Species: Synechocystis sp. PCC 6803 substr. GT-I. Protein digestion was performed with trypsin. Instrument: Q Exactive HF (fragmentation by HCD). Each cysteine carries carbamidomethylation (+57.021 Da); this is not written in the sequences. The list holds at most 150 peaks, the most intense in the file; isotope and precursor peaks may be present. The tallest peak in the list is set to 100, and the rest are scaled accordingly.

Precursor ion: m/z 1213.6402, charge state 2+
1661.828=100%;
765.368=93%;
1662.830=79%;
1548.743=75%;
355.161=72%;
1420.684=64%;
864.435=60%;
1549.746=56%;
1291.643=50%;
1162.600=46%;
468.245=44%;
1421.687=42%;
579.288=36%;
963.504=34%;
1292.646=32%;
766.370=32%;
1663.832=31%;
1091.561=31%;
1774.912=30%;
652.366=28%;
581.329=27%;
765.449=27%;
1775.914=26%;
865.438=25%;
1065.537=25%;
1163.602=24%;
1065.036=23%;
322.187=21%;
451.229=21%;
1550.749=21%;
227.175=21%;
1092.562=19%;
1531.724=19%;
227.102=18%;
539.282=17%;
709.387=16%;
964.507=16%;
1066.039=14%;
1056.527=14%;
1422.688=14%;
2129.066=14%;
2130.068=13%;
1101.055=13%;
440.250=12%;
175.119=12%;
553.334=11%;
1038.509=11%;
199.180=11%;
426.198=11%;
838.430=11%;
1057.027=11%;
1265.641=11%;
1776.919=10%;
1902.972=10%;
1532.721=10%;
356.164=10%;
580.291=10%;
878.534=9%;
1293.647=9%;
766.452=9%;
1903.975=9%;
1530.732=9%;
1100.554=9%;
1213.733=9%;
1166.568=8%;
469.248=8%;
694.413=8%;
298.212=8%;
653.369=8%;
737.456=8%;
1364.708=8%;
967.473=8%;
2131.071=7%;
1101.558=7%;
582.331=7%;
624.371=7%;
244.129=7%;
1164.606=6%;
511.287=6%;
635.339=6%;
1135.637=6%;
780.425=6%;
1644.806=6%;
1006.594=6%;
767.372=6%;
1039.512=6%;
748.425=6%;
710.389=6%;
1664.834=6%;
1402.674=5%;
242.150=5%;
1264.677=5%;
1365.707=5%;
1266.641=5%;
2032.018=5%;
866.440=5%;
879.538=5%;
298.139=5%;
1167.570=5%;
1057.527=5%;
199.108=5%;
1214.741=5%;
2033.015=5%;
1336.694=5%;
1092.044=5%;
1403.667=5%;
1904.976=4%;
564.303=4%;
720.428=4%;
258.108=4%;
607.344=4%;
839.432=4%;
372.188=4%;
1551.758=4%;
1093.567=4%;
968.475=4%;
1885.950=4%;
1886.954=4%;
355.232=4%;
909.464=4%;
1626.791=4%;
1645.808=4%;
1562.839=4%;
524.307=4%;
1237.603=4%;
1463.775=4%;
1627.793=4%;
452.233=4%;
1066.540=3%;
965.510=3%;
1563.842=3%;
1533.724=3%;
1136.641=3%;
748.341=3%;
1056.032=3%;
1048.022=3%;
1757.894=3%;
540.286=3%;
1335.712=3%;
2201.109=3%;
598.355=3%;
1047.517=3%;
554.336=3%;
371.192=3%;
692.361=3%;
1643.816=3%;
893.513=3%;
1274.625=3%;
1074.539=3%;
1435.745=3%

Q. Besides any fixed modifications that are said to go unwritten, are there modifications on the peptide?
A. No, there is none to report.

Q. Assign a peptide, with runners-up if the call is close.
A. LLAPEQILQEEAQVVWQEFR - 99%

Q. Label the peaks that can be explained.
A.
- y13, 1661.828
- y5, 765.368
- y13 isotope, 1662.830
- y12, 1548.743
- int. PEQ, 355.161
- y11, 1420.684
- y6, 864.435
- y12 isotope, 1549.746
- y10, 1291.643
- y9, 1162.600
- int. PEQI, 468.245
- y11 isotope, 1421.687
- y4, 579.288
- y7, 963.504
- y10 isotope, 1292.646
- y5 isotope, 766.370
- y13 2nd isotope, 1663.832
- y8, 1091.561
- y14, 1774.912
- b6, 652.366
- int. PEQIL, 581.329
- b7, 765.449
- y14 isotope, 1775.914
- y6 isotope, 865.438
- y17 2+ isotope, 1065.537
- y9 isotope, 1163.602
- y17 2+, 1065.036
- y2, 322.187
- y3, 451.229
- y12 2nd isotope, 1550.749
- b2, 227.175
- y8 isotope, 1092.562
- y12-NH3, 1531.724
- int. PE, 227.102
- int. PEQILQ, 709.387
- y7 isotope, 964.507
- y17 2+ 2nd isotope, 1066.039
- y17-NH3 2+, 1056.527
- y11 2nd isotope, 1422.688
- y17, 2129.066
- y17 isotope, 2130.068
- y18 2+ isotope, 1101.055
- y1, 175.119
- a2, 199.180
- int. APEQ, 426.198
- y17-NH3 2+ isotope, 1057.027
- y14 2nd isotope, 1776.919
- y15, 1902.972
- y12-NH3 isotope, 1532.721
- int. PEQ isotope, 356.164
- y4 isotope, 580.291
- b8, 878.534
- y10 2nd isotope, 1293.647
- b7 isotope, 766.452
- y15 isotope, 1903.975
- y12-H2O, 1530.732
- y18 2+, 1100.554
- int. PEQI isotope, 469.248
- b3, 298.212
- b6 isotope, 653.369
- a7, 737.456
- y17 2nd isotope, 2131.071
- y18 2+ 2nd isotope, 1101.558
- int. PEQIL isotope, 582.331
- a6, 624.371
- y9 2nd isotope, 1164.606
- b6-NH3, 635.339
- b10, 1135.637
- y13-NH3, 1644.806
- b9, 1006.594
- y5 2nd isotope, 767.372
- b7-NH3, 748.425
- int. PEQILQ isotope, 710.389
- y13 3rd isotope, 1664.834
- y11-H2O, 1402.674
- int. QI, 242.150
- b11, 1264.677
- y16, 2032.018
- y6 2nd isotope, 866.440
- b8 isotope, 879.538
- int. APE, 298.139
- y17-NH3 2+ 2nd isotope, 1057.527
- int. PE-CO, 199.108
- y16 isotope, 2033.015
- y18-NH3 2+, 1092.044
- y11-H2O isotope, 1403.667
- y15 2nd isotope, 1904.976
- int. EQ, 258.108
- y12 3rd isotope, 1551.758
- y8 2nd isotope, 1093.567
- y15-NH3, 1885.950
- y15-NH3 isotope, 1886.954
- int. QIL, 355.232
- y13-NH3 isotope, 1645.808
- b14, 1562.839
- b5, 524.307
- b13, 1463.775
- y3 isotope, 452.233
- y17 2+ 3rd isotope, 1066.540
- y7 2nd isotope, 965.510
- b14 isotope, 1563.842
- y12-NH3 2nd isotope, 1533.724
- b10 isotope, 1136.641
- y5-NH3, 748.341
- y17-H2O 2+, 1056.032
- y14-NH3, 1757.894
- b12, 1335.712
- int. EQI, 371.192
- y13-H2O, 1643.816
- y10-NH3, 1274.625
- y8-NH3, 1074.539

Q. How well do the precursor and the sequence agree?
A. With a calculated m/z of 1213.6394, the error comes to +0.7 ppm.

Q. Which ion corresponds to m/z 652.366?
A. m/z 652.366: b6, the first 6 residues (LLAPEQ), charge 1+.

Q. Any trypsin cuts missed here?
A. None were missed.

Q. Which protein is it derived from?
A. Sll0051 protein (sll0051, Q55162), residues 132 to 151.